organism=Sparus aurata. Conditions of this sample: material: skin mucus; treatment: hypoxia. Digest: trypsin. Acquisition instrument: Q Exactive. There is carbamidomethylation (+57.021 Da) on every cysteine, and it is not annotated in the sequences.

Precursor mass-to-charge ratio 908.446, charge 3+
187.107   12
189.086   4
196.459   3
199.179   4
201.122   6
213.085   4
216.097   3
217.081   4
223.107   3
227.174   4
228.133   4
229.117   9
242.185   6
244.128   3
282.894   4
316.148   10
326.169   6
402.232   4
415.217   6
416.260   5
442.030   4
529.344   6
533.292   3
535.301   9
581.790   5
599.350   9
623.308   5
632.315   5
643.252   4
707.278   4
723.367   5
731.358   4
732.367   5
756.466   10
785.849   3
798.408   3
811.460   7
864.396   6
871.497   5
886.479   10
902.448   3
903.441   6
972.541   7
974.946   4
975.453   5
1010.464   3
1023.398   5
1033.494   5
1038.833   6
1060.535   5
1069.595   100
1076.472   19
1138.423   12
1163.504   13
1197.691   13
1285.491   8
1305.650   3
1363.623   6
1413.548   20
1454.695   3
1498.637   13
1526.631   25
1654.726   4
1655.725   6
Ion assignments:
416.260 y4
529.344 y5
756.466 y7
871.497 y8
972.541 y9
1069.595 y10
535.301 y10(2+)
1197.691 y11
599.350 y11(2+)
217.081 b2
1023.398 b8
1138.423 b9
1285.491 b10
643.252 b10(2+)
1413.548 b11
707.278 b11(2+)
1526.631 b12
1654.726 b13
189.086 a2
1498.637 a12
902.448 prec-H2O(3+)
199.179 internal-LI-CO
227.174 internal-LI
228.133 internal-NL
242.185 internal-IK
1655.725 b13 M+1
Candidates, best first:
* DTDQYERDDFQIKPTDNLILAGR, very high
Modified residues: none | Share of listed intensity explained: 58% | Protein's organism: Sparus aurata | Precursor neutral mass: 2722.316 Da | Residues whose order the peaks leave open: D1-T2, D3-D8, N17-L18, L20-R23